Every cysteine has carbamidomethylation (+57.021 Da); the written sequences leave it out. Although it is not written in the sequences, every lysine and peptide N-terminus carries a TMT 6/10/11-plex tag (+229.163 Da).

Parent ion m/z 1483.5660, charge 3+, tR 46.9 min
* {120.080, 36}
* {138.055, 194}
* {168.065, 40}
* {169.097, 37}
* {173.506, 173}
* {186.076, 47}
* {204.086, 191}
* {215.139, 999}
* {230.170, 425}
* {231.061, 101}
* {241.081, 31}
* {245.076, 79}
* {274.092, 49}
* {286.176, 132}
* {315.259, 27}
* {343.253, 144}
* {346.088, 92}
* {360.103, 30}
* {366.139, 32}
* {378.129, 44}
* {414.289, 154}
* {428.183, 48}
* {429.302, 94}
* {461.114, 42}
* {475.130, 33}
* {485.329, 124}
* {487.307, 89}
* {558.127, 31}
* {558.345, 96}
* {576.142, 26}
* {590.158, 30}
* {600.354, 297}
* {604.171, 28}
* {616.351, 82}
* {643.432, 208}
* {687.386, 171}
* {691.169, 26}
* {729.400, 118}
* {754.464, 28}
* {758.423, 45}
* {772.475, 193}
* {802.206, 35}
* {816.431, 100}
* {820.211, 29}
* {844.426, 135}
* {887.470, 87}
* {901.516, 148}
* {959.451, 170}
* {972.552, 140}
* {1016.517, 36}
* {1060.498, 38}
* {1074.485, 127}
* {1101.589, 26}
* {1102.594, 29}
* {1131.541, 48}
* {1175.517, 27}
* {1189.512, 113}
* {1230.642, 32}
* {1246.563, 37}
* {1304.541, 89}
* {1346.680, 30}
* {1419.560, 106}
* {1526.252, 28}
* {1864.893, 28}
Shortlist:
- LAADEDDDDDDEEDDDEDDDDDDFDDEEAEEKAPV 99%
Mods: only the fixed ones | Monoisotopic mass: 4447.6792 Da | Precursor error: -0.7 ppm | Bond coverage: 19 of 34 | Protein: Nucleophosmin (NPM1, P06748) | Taxon: Homo sapiens | Precursor neutral mass: 4447.676 Da | Cleavage: one end was not made by the enzyme | Order not fixed by the main ion series: E12-D26, P34-V35
Peaks accounted for:
y2: 215.139
y3: 286.176
y4: 643.432
y5: 772.475
y6: 901.516
y7: 972.552
y8: 1101.589
y9: 1230.642
b1: 343.253
b2: 414.289
b3: 485.329
b4: 600.354
b5: 729.400
b6: 844.426
b7: 959.451
b8: 1074.485
b9: 1189.512
b10: 1304.541
b11: 1419.560
y5-H2O: 754.464
a1: 315.259
a6: 816.431
int AP: 169.097
int DD: 231.061
int DE: 245.076
int DDD: 346.088
int DED: 360.103
int DDF: 378.129
int KA: 429.302
int DDDD: 461.114
int DEDD: 475.130
int EK: 487.307
int EKA: 558.345
int EEK: 616.351
int AEEK: 687.386
Imm-F: 120.080
whole tag: 230.170
y8 isotope: 1102.594

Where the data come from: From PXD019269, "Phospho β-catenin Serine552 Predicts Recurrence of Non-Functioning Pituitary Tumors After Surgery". In terms of species, the sample is from Homo sapiens. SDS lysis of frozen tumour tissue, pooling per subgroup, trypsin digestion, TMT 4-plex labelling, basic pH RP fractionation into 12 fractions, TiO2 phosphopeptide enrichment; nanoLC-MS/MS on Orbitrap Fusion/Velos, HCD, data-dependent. The sample: material: pituitary tumour tissue; clinical group: non-functioning pituitary tumour; extract: TiO2 phosphopeptide enrichment; tmt channels: non-invasive/non-recurrent (126), invasive (127, 129), recurrent (130); fraction: bRPLC fraction 11. Protein cleavage by trypsin. Fragmentation used: HCD.